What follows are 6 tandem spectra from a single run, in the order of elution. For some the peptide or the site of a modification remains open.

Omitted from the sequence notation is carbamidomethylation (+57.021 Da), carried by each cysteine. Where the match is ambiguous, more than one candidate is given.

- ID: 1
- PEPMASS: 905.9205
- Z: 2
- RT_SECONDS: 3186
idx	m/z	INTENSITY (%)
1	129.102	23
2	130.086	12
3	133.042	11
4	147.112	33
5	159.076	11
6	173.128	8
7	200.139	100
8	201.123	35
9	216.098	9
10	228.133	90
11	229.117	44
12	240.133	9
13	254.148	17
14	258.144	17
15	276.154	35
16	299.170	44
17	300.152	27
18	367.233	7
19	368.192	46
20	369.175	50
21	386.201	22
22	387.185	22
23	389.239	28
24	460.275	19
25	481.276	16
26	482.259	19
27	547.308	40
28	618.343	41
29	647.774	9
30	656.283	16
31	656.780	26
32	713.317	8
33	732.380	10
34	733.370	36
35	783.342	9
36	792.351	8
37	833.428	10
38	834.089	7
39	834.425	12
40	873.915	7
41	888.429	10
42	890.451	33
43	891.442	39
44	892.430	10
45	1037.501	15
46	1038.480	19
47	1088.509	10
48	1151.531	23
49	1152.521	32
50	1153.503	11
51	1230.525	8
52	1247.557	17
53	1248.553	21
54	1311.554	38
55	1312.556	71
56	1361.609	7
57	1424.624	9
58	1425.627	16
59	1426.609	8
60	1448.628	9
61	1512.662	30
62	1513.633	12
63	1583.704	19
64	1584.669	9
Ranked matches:
* NIASICNM[Oxidation]GTN[Deamidated]ASALEK [high, 95%]
Identified fragments:
ion	m/z
y1-18	129.102
y1-17	130.086
C(cam) immonium	133.042
y1	147.112
internal AS	159.076
internal SI-28	173.128
a2	200.139
internal SI	201.123
b2	228.133
y2-18	258.144
y2	276.154
b3	299.170
b4-18	368.192
b4-17	369.175
b4	386.201
y3	389.239
y4	460.275
b5-18	481.276
b5-17	482.259
y5	547.308
y6	618.343
y12-18(2+)	647.774
y12(2+)	656.780
y13(2+)	713.317
y7	733.370
y15-18(2+)	783.342
y15(2+)	792.351
y8	834.425
precursor-64(2+)	873.915
y9	891.442
y10	1038.480
y11	1152.521
y12-64	1248.553
y12	1312.556
y13	1425.627
y14	1512.662
y15	1583.704

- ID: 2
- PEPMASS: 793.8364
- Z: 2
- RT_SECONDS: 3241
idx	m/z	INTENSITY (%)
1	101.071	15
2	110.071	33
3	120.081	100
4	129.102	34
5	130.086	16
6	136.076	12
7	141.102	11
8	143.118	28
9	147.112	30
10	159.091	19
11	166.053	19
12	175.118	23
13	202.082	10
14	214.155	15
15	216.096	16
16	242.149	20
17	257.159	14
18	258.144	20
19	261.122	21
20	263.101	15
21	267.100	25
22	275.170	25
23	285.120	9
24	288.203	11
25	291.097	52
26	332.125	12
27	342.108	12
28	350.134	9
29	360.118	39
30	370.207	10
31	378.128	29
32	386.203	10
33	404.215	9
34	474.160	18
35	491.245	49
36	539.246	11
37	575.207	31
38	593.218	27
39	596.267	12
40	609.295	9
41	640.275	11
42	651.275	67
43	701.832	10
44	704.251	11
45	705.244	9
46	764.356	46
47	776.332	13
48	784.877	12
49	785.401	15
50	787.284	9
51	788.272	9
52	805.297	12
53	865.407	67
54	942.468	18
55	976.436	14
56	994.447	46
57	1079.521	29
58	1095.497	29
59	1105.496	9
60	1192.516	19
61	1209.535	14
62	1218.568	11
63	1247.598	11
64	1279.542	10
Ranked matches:
* [Formyl]-DFSNTETLCSEQK [high, 90%]
Identified fragments:
ion	m/z
Q immonium	101.071
F immonium	120.081
y1-18	129.102
y1-17	130.086
y1	147.112
internal SN	202.082
internal NT	216.096
y2-18	257.159
y2-17	258.144
a2	263.101
y2	275.170
b2	291.097
a3	350.134
b3-18	360.118
b3	378.128
y3-18	386.203
y3	404.215
b4-18	474.160
y4	491.245
y9-18(2+)	539.246
b5-18	575.207
b5	593.218
y10-18(2+)	596.267
y11-17(2+)	640.275
y5	651.275
b6-18	704.251
y6	764.356
b7-18	805.297
y7	865.407
y8-18	976.436
y8	994.447
y9	1095.497
y10-17	1192.516
y10	1209.535
y11-17	1279.542

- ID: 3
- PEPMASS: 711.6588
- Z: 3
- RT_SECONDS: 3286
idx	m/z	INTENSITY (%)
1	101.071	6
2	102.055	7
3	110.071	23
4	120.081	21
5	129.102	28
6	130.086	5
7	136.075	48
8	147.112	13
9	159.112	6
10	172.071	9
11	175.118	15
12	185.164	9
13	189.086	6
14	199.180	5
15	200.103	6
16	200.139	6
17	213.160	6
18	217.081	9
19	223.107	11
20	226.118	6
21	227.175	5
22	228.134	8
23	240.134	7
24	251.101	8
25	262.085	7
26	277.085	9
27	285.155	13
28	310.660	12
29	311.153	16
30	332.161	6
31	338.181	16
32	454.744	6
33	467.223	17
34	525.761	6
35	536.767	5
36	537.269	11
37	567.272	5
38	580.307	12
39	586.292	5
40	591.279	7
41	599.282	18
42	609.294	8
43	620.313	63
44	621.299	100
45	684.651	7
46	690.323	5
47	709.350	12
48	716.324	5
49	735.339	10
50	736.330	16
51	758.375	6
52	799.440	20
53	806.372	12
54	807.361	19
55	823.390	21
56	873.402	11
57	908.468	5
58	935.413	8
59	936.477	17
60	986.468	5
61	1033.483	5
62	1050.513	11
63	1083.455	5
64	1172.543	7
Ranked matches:
* SELHIENLNM[Oxidation]EADPGQYR isolated at M+1 [low, 50%]
* SELHIENLNM[Oxidation]EADPGQ[Deamidated]YR [very low, 25%]
Identified fragments for the first candidate:
ion	m/z
Q immonium	101.071
E immonium	102.055
H immonium	110.071
Y immonium	136.075
y1	175.118
a2	189.086
internal NL-28	200.139
b2	217.081
internal NL	228.134
internal NM[Oxidation]	262.085
internal M[Oxidation]E	277.085
y5(2+)	310.660
y2	338.181
b4	467.223
b9(2+)	525.761
b5	580.307
b10(2+)	599.282
y5	620.313
b6	709.350
y6	735.339
y7	806.372
b7	823.390
y8	935.413
b8	936.477
b9-17	1033.483
b9	1050.513

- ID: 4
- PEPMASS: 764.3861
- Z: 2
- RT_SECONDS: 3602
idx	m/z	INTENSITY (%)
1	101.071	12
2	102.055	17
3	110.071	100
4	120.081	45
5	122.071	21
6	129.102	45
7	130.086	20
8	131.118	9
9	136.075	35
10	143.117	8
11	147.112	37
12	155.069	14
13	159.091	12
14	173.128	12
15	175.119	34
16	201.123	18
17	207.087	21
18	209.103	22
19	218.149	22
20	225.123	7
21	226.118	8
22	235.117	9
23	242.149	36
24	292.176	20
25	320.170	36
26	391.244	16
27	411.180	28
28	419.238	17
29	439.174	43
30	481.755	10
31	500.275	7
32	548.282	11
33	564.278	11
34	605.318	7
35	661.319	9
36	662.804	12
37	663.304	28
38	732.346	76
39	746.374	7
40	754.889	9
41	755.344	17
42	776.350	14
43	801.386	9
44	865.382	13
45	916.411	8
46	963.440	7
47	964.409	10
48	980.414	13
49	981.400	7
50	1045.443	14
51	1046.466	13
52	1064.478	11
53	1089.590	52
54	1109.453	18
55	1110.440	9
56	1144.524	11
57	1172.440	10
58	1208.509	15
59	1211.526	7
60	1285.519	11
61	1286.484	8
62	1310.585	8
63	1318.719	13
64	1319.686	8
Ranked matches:
* [Formyl]-CLHPLANETFVAK [very low, 35%]
Identified fragments:
ion	m/z
E immonium	102.055
H immonium	110.071
F immonium	120.081
y1-18	129.102
y1-17	130.086
y1	147.112
y2-17	201.123
y2	218.149
a3	411.180
internal HPLA	419.238
b3	439.174
y11-17(2+)	605.318
b8	963.440
b9-18	1046.466
b9	1064.478
y10	1089.590

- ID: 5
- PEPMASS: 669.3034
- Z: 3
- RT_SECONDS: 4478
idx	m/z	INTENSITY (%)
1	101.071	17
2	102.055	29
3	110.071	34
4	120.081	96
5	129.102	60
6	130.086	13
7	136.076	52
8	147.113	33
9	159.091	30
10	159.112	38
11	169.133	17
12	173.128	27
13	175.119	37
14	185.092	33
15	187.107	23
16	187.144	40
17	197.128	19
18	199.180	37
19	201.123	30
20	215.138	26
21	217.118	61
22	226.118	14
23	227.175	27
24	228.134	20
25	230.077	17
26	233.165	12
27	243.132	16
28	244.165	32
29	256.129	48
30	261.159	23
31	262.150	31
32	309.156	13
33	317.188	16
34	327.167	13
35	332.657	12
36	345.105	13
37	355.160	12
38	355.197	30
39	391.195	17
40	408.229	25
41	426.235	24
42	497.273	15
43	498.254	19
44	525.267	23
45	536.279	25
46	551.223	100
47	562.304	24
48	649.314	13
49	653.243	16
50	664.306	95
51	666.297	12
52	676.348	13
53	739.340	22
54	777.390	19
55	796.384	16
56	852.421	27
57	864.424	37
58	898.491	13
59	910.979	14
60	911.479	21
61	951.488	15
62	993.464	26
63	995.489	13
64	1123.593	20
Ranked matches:
* N[Deamidated]NDALHM[Oxidation]SLESLICESR [low, 55%]
* NN[Deamidated]DALHM[Oxidation]SLESLICESR [low, 40%]
Identified fragments for the first candidate:
ion	m/z
E immonium	102.055
H immonium	110.071
y1	175.119
b2	230.077
y2	262.150
y5(2+)	332.657
b3	345.105
y3	391.195
y4	551.223
y5	664.306
y12(2+)	739.340
y6	777.390
y7	864.424
y8	993.464

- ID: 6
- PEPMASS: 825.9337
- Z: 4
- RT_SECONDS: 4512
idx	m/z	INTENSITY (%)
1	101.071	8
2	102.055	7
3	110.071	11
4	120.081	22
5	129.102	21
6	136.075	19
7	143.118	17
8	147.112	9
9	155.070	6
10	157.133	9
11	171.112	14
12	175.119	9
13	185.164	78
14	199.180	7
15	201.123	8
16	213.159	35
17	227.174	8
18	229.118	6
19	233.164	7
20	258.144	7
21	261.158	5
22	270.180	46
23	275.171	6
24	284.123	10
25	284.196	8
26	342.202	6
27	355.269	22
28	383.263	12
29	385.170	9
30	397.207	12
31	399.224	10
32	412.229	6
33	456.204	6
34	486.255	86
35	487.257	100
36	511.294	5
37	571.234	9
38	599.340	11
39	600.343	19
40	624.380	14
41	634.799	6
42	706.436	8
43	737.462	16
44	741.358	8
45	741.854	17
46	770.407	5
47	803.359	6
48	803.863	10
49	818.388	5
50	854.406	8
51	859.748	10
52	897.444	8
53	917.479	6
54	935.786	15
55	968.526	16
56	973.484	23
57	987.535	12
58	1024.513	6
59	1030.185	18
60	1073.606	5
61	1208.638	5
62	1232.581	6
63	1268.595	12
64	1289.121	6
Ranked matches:
* LVGILDILDEENRLPQPSDQ[Deamidated]HFTSAVHQK [low, 50%]
* LVGILDILDEENRLPQ[Deamidated]PSDQHFTSAVHQK [very low, 20%]
* LVGILDILDEENRLPQPSDQHFTSAVHQK isolated at M+1 [very low, 10%]
Identified fragments for the first candidate:
ion	m/z
Q immonium	101.071
E immonium	102.055
H immonium	110.071
F immonium	120.081
y1-18	129.102
y1	147.112
a2	185.164
b2	213.159
y2-17	258.144
b3	270.180
y2	275.171
internal GIL	284.196
internal ILD	342.202
a4	355.269
b4	383.263
internal GILD	399.224
y3	412.229
y4	511.294
b7-18	706.436
y13(2+)	741.854
y7	770.407
y15(2+)	854.406
y22(3+)	859.748
y23(3+)	897.444
y8	917.479
y24(3+)	935.786
y25(3+)	973.484
y27(3+)	1030.185
y21(2+)	1232.581
y22(2+)	1289.121

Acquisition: Organism: Homo sapiens. Sample conditions: material: cells; treatment: bait: FLAG-S-USP46; extract: tandem affinity purification (anti-FLAG then S-protein). Digestion of the proteins employed trypsin. The instrument was Q Exactive, and the fragmentation method was HCD.